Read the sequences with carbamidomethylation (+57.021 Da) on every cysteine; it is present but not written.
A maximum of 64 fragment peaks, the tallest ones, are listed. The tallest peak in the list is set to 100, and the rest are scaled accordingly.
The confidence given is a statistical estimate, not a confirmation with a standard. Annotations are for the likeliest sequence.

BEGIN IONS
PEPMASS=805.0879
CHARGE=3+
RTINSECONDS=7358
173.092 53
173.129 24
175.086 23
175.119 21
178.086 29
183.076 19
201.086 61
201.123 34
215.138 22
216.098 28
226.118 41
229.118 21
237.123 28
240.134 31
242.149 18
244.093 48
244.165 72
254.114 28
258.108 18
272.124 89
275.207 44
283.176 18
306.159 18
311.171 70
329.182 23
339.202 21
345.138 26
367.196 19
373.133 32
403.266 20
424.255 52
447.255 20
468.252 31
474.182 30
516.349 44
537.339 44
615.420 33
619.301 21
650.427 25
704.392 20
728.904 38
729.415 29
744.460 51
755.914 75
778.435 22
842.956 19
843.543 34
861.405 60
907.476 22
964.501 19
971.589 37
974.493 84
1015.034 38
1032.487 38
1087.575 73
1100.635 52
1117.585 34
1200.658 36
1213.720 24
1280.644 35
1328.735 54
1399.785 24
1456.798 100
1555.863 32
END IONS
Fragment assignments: 173.092 a2, 183.076 b2-H2O, 201.086 b2, 201.123 EV-CO internal, 215.138 LT internal, 216.098 TN internal, 229.118 EV internal, 242.149 LQ internal, 244.093 NE internal, 254.114 b3-H2O, 258.108 EQ internal, 272.124 b3, 275.207 y2, 311.171 LTN-H2O internal, 329.182 LTN internal, 345.138 TNE internal, 367.196 b4-H2O, 373.133 NEE internal, 403.266 y3, 474.182 TNEE internal, 516.349 y4, 615.420 y5, 728.904 y13²⁺, 744.460 y6, 778.435 y14²⁺, 842.956 y15²⁺, 907.476 y16²⁺, 964.501 y17²⁺, 971.589 y8, 1015.034 y18²⁺, 1100.635 y9, 1213.720 y10, 1328.735 y11, 1399.785 y12, 1456.798 y13, 1555.863 y14
Sequences that fit: {"EAALTNEEVGADLEQVEVLQKK": "99%"}
Modified residues: none
Calculated monoisotopic mass: 2412.2384 Da
Error: +1.4 ppm
Bonds covered: 18 of 21
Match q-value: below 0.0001
Species: Mus musculus
Residues the ladder does not order: E1-A2, Q15-V16

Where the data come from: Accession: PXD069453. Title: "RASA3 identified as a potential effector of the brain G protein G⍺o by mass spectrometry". Sample origin: Mus musculus. Experimental condition: material: whole brain lysate immunoprecipitate; treatment: anti-Gαo IP, GDP; dose: 100 µM nucleotide; extract: gel plug in-gel tryptic digest. Enzyme: trypsin. Measurements were performed with Q Exactive Plus as the instrument.